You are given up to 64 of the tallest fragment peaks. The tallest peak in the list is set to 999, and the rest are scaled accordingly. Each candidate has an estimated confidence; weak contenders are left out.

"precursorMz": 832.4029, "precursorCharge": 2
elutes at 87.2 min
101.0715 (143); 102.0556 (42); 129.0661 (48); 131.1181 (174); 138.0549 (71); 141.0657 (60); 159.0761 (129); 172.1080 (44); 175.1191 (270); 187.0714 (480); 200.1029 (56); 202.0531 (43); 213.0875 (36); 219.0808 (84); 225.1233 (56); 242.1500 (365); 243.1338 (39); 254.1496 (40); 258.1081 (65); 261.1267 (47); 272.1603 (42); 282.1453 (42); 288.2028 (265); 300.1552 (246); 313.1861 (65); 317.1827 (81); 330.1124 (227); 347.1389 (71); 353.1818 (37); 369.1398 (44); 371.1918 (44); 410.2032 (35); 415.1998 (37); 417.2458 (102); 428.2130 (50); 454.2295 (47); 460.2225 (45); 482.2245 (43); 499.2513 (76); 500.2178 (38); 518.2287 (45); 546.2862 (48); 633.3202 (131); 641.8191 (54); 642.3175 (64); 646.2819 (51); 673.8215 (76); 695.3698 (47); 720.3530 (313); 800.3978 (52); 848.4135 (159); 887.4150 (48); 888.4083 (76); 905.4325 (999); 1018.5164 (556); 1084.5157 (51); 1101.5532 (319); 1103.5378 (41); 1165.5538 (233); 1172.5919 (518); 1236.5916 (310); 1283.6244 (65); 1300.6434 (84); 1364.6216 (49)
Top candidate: GELQAM[+15.9949]LGQSSEELR [0.99]
Mods: oxidation on M6; Molecular formula: C67H114N20O27S; Precursor error: +1.8 ppm; Share of listed intensity explained: 83%; Cleavages seen: 13 of 14; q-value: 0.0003; Order taken from the database: G1-E2
Ion assignments:
- 101.07: immonium Q
- 102.06: immonium E
- 159.08: a2
- 172.11: int(QA-CO)
- 175.12: y1
- 187.07: b2
- 200.10: int(QA)
- 219.08: int(AM[+15.9949])
- 225.12: int(EL-H2O)
- 242.15: int(LQ)
- 243.13: int(EL)
- 261.13: int(M[+15.9949]L)
- 272.16: a3
- 282.15: b3-H2O
- 288.20: y2
- 300.16: b3
- 313.19: int(LQA)
- 347.14: int(QAM[+15.9949])
- 353.18: int(ELQ-H2O)
- 371.19: int(ELQ)
- 410.20: b4-H2O
- 417.25: y3
- 428.21: b4
- 460.22: int(LQAM[+15.9949])
- 482.22: b5-NH3
- 499.25: b5
- 546.29: y4
- 633.32: y5
- 646.28: b6
- 673.82: y12-H2O^2
- 695.37: b7-CH4SO
- 720.35: y6
- 800.40: precursor-CH4SO^2
- 848.41: y7
- 887.42: y8-H2O
- 888.41: y8-NH3
- 905.43: y8
- 1018.52: y9
- 1101.55: y10-CH4SO
- 1165.55: y10
- 1172.59: y11-CH4SO
- 1236.59: y11
- 1300.64: y12-CH4SO

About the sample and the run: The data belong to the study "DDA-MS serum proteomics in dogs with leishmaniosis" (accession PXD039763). Sampled organism(s): Canis lupus familiaris. The sample: material: serum; extract: SCX elution 100 mM NH4HCO3. The proteins had been digested by trypsin. Instrument = Q Exactive.